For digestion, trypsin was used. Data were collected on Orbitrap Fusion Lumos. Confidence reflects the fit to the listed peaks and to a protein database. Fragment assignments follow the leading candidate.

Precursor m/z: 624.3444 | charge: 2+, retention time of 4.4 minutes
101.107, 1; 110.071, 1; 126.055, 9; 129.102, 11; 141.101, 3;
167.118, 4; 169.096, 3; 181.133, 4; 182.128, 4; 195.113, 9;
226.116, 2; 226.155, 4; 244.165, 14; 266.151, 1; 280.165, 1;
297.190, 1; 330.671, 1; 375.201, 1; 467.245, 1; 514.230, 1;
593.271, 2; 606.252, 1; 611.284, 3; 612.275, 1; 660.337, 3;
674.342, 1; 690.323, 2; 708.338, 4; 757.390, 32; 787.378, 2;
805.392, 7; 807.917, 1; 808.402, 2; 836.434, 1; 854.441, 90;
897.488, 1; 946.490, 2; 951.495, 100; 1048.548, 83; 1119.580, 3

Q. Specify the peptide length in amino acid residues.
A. 12 amino acid residues.

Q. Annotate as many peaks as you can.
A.
244.165 y(2)
375.201 y(3)
660.337 y(6)
330.671 y(6)++
757.390 y(7)
854.441 y(8)
951.495 y(9)
1048.548 y(10)
1119.580 y(11)
297.190 b(3)
129.102 y(1)-H2O
226.155 y(2)-H2O
836.434 y(8)-H2O
467.245 y(9)-H2O++
182.128 b(2)-H2O
280.165 b(3)-NH3
101.107 a(1)
141.101 int. AP-CO
167.118 int. PP-CO
169.096 int. AP
195.113 int. PP
266.151 int. APP
514.230 int. PPTSM
611.284 int. PPPTSM

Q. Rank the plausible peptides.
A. KAPPPPPTSMPK, 99%

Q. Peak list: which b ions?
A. b3.